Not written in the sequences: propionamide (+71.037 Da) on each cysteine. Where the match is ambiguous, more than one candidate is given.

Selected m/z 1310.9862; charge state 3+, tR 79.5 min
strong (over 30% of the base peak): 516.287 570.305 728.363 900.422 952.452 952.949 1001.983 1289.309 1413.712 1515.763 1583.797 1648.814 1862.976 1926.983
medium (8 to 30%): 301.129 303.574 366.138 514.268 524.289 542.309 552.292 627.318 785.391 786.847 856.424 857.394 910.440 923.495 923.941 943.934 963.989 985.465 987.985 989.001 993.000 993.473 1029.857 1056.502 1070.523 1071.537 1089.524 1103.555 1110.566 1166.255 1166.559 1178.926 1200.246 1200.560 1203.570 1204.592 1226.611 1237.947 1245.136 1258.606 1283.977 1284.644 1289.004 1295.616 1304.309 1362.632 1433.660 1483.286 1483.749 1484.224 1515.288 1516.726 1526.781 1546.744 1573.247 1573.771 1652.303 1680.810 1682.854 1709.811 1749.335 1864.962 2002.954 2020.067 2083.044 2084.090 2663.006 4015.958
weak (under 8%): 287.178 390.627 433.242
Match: AFITHGGTN(deam)GIYEAIYHGVPM(ox)VGLPLFAEQPDNINR isolated at M+2
Estimated probability: 90%
Alternative assignments: -
Modifications: deamidation on N9 and oxidation on M21
Intensity explained: 62%
Cleavages seen: 23 of 35
Protein: UDP-glucuronosyltransferase (LOC100138004, E1BBB3)
Protein's organism: Bos taurus
Residues whose order the peaks leave open: A1-T4, G7-T8, G10-I11, Y12-E13, P20-M21, P25-L26, P31-D32, N33-R36
Fragment matches: 516.287 y4, 728.363 y6, 856.424 y7, 985.465 y8, 1056.502 y9, 1203.570 y10, 1413.712 y12, 1526.781 y13, 1583.797 y14, 1682.854 y15, 1926.983 y17, 963.989 y17^2, 2083.044 y19, 1110.566 y20^2, 1515.288 y27^2, 433.242 b4, 570.305 b5, 627.318 b6, 785.391 b8, 900.422 b9, 1070.523 b11, 1362.632 b13, 1433.660 b14, 1546.744 b15, 1709.811 b16, 923.941 b17^2, 952.452 b18^2, 2002.954 b19, 1001.983 b19^2, 1258.606 b24^2, 1862.976 y17-64, 552.292 b5-18, 943.934 b18-17^2, 993.473 b19-17^2, 542.309 a5, 1304.309 precursor-18^3, 301.129 int YH, 514.268 int PM(ox)VGL, 952.949 b18^2 M+1

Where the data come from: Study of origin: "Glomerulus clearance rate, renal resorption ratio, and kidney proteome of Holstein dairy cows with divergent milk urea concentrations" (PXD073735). Organism(s): Bos taurus. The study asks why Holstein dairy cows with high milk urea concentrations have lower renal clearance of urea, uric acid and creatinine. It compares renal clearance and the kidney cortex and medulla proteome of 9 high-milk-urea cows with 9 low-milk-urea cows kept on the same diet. Sample conditions: strain: German Holstein; material: kidney cortex and medulla; medium: total mixed ration, 15% crude protein. enzyme=trypsin. Note that the instrument was Q Exactive HF.